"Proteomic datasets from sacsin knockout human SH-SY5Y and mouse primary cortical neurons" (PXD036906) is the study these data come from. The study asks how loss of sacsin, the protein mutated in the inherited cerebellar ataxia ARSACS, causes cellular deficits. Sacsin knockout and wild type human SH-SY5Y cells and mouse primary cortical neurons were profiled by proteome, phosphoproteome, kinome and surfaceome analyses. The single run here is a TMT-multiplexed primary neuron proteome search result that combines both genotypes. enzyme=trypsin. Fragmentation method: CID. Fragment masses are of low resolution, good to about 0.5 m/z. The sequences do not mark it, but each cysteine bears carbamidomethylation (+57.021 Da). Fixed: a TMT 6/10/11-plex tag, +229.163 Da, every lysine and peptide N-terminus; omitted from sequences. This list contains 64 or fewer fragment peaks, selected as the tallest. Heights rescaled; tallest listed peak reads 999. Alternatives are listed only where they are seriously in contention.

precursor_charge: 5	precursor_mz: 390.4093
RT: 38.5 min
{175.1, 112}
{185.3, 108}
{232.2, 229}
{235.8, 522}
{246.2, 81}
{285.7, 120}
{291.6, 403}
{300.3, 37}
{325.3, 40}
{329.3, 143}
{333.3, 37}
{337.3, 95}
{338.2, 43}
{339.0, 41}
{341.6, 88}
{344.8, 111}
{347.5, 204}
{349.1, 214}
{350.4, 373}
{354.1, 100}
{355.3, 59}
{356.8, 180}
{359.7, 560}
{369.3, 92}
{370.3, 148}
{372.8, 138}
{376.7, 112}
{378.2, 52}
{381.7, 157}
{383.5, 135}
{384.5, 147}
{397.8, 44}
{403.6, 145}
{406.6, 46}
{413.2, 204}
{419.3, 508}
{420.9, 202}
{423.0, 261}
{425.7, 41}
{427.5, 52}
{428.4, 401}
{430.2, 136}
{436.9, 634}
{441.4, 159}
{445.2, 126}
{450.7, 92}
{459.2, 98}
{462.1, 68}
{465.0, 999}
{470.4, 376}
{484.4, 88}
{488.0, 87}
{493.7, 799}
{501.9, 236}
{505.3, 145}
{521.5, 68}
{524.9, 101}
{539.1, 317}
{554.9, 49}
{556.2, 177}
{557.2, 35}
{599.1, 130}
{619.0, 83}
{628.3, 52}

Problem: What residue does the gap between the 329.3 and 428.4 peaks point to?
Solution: With a residue mass of 99.1, valine (V) matches the gap of 99.1.

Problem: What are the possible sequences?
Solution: VVQHFVHCIETHGR (prob. 99%)

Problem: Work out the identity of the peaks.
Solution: 175.1 (y1) | 232.2 (y2) | 235.8 (y4^2+) | 291.6 (y7^3+) | 300.3 (y5^2+) | 329.3 (b1) | 347.5 (b4^2+) | 359.7 (b7^3+) | 369.3 (y3) | 419.3 (y10^3+) | 420.9 (b5^2+) | 428.4 (b2) | 436.9 (y7^2+) | 465.0 (y11^3+) | 470.4 (y4) | 493.7 (b10^3+) | 505.3 (y8^2+) | 539.1 (b7^2+) | 554.9 (y9^2+) | 619.0 (b8^2+) | 628.3 (y10^2+)

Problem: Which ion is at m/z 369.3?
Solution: The annotation at m/z 369.3 is y3, which stands for the last 3 residues (HGR), charge 1+.

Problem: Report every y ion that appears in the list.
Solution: y1, y2, y3, y4, y5, y7, y8, y9, y10 and y11.

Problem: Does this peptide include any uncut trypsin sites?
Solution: No, none.